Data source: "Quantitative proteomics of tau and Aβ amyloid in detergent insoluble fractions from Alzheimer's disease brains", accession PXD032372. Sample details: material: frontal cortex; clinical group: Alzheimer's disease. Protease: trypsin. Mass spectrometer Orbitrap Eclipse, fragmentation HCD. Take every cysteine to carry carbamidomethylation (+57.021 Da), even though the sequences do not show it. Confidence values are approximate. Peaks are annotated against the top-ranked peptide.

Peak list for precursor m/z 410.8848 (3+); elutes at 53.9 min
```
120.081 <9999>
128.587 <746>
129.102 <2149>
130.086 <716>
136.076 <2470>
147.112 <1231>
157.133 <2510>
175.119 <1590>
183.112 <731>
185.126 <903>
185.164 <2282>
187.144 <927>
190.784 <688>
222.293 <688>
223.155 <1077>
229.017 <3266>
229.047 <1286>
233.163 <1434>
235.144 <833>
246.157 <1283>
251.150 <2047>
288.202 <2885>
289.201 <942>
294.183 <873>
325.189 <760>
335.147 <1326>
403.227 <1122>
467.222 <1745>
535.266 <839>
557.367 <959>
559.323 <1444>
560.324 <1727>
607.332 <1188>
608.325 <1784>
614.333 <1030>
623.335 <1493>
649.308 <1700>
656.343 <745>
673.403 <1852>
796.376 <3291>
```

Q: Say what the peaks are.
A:
ion	m/z
imm F	120.081
y6+	796.376
a2+	157.133
y7++	467.222
y5+	649.308
y1+	175.119
y2+	335.147
b2+	185.126
y4+	535.266

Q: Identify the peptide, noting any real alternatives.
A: ALLHFNSICR
Posterior probability: 0.99

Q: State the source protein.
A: F-box only protein 41 (FBXO41, Q8TF61), residues 811 to 820.

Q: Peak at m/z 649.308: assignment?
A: That peak, m/z 649.308, is y5+: the last 5 residues (NSICR), charge 1+.